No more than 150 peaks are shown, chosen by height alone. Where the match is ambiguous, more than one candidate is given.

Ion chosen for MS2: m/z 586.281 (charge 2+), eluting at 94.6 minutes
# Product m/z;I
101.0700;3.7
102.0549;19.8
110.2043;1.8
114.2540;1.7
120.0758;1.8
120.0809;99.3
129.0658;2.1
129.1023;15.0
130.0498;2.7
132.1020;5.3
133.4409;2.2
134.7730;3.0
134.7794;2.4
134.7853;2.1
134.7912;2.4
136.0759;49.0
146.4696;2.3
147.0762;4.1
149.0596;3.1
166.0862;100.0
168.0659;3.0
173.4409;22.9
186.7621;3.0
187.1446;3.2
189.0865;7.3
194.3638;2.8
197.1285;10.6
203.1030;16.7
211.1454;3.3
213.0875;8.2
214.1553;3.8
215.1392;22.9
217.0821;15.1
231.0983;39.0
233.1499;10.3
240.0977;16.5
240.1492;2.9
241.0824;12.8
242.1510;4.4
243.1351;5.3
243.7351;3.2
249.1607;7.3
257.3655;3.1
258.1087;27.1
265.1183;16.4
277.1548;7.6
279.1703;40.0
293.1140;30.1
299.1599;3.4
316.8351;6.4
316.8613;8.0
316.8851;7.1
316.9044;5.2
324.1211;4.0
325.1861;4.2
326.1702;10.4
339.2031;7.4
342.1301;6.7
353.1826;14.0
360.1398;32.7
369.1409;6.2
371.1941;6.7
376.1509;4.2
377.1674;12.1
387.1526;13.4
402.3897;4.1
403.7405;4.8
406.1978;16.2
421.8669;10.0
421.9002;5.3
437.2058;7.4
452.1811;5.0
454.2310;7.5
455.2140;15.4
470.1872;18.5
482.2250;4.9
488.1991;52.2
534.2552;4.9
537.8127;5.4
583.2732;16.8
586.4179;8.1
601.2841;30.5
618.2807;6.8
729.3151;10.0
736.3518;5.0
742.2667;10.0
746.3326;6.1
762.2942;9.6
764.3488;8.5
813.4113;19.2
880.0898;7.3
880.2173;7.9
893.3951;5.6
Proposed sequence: TEEQIYELF [high, 99%]
PTMs: none; Molecular formula: C54H78N10O19; Calculated monoisotopic mass: 1170.5445 Da; Intensity explained: 67%; Backbone bonds with an ion: 7 of 8; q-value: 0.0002; Protein match: Nuclear cap-binding protein subunit 2 (NCBP2, P52298); Protein's organism: Homo sapiens; Measured neutral mass: 1170.547 Da; Order not fixed by the main ion series: T1-E2
Fragment ions:
166.0862  y1
120.0809  F immonium
488.1991  b4
136.0759  Y immonium
279.1703  y2
231.0983  b2
360.1398  b3
601.2841  b5
293.1140  int YE
258.1087  int EQ
215.1392  int EL-28
102.0549  E immonium
470.1872  b4-18
583.2732  b5-18
203.1030  a2
240.0977  int EQ-18
265.1183  int YE-28
406.1978  int IYE
353.1826  int EQI-18
387.1526  int EEQ
764.3488  b6
213.0875  b2-18
277.1548  int IY
249.1607  int IY-28
371.1941  int EQI
342.1301  b3-18
369.1409  int EEQ-18
746.3326  b6-18
893.3951  b7
243.1351  int EL
736.3518  a6
534.2552  int EQIY
242.1510  int QI
214.1553  int QI-28
101.0700  Q immonium

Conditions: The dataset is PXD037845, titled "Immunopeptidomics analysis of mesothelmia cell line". The specimen is from Homo sapiens. Peptides analyzed as is, no protease digest. The mass spectrometer was Orbitrap Fusion.